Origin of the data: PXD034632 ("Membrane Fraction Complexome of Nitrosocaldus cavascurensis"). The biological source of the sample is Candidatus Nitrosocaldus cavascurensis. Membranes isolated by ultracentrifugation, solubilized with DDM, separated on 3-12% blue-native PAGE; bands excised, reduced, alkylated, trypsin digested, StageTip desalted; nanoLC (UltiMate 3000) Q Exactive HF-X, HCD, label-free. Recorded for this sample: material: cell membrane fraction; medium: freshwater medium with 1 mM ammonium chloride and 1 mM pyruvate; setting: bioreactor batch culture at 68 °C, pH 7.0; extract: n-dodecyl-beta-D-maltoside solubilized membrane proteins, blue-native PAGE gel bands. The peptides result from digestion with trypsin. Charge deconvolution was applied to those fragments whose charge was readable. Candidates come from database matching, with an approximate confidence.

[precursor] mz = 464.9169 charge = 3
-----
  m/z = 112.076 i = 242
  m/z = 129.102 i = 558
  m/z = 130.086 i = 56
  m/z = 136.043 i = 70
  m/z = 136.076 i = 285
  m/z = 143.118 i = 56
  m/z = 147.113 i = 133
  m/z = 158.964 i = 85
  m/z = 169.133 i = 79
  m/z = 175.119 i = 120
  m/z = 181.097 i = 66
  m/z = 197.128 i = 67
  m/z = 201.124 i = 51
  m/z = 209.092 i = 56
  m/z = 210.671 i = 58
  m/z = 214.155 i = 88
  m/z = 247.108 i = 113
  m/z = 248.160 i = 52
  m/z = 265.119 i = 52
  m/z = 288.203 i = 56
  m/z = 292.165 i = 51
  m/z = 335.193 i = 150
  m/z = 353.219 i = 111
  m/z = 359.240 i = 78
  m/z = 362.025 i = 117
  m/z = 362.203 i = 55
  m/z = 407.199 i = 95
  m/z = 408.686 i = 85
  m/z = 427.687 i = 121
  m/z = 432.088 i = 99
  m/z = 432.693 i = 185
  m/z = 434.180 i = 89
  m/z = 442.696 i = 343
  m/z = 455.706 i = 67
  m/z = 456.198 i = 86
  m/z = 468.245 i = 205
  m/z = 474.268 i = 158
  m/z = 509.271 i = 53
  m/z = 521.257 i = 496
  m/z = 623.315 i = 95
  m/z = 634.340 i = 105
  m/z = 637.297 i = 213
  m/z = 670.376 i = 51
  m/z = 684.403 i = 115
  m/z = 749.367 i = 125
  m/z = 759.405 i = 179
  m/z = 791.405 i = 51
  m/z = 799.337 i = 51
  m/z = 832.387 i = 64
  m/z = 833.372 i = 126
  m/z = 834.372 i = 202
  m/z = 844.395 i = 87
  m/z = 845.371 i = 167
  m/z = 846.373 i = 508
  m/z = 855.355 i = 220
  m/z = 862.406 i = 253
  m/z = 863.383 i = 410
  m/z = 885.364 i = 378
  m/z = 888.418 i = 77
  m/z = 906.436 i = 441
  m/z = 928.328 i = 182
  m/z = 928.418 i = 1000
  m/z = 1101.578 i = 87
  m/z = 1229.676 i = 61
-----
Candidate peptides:
#1 YKPVK[Formyl]DIGESTK, fairly high
Modifications: formylation on K5
Backbone bonds with an ion: 8 of 11
Protein match: K(+)-insensitive pyrophosphate-energized proton pump (hppA, A0A2K5AQX4)
Taxon: Candidatus Nitrosocaldus
Neutral mass: 1391.729 Da
Marked peaks:
-----
  m/z = 112.076 i = 242 label = ?
  m/z = 129.102 i = 558 label = y1-H2O
  m/z = 130.086 i = 56 label = y1-NH3
  m/z = 136.043 i = 70 label = ?
  m/z = 136.076 i = 285 label = immonium Y
  m/z = 143.118 i = 56 label = ?
  m/z = 147.113 i = 133 label = y1
  m/z = 158.964 i = 85 label = ?
  m/z = 169.133 i = 79 label = ?
  m/z = 175.119 i = 120 label = ?
  m/z = 181.097 i = 66 label = ?
  m/z = 197.128 i = 67 label = ?
  m/z = 201.124 i = 51 label = ?
  m/z = 209.092 i = 56 label = ?
  m/z = 210.671 i = 58 label = ?
  m/z = 214.155 i = 88 label = ?
  m/z = 247.108 i = 113 label = ?
  m/z = 248.160 i = 52 label = y2
  m/z = 265.119 i = 52 label = ?
  m/z = 288.203 i = 56 label = ?
  m/z = 292.165 i = 51 label = b2
  m/z = 335.193 i = 150 label = y3
  m/z = 353.219 i = 111 label = ?
  m/z = 359.240 i = 78 label = ?
  m/z = 362.025 i = 117 label = ?
  m/z = 362.203 i = 55 label = ?
  m/z = 407.199 i = 95 label = ?
  m/z = 408.686 i = 85 label = ?
  m/z = 427.687 i = 121 label = ?
  m/z = 432.088 i = 99 label = ?
  m/z = 432.693 i = 185 label = ?
  m/z = 434.180 i = 89 label = ?
  m/z = 442.696 i = 343 label = ?
  m/z = 455.706 i = 67 label = ?
  m/z = 456.198 i = 86 label = ?
  m/z = 468.245 i = 205 label = ?
  m/z = 474.268 i = 158 label = ?
  m/z = 509.271 i = 53 label = ?
  m/z = 521.257 i = 496 label = y5
  m/z = 623.315 i = 95 label = ?
  m/z = 634.340 i = 105 label = y6
  m/z = 637.297 i = 213 label = ?
  m/z = 670.376 i = 51 label = ?
  m/z = 684.403 i = 115 label = ?
  m/z = 749.367 i = 125 label = y7
  m/z = 759.405 i = 179 label = b6
  m/z = 791.405 i = 51 label = ?
  m/z = 799.337 i = 51 label = ?
  m/z = 832.387 i = 64 label = ?
  m/z = 833.372 i = 126 label = ?
  m/z = 834.372 i = 202 label = ?
  m/z = 844.395 i = 87 label = ?
  m/z = 845.371 i = 167 label = ?
  m/z = 846.373 i = 508 label = ?
  m/z = 855.355 i = 220 label = ?
  m/z = 862.406 i = 253 label = ?
  m/z = 863.383 i = 410 label = ?
  m/z = 885.364 i = 378 label = ?
  m/z = 888.418 i = 77 label = ?
  m/z = 906.436 i = 441 label = ?
  m/z = 928.328 i = 182 label = ?
  m/z = 928.418 i = 1000 label = ?
  m/z = 1101.578 i = 87 label = y10
  m/z = 1229.676 i = 61 label = y11
-----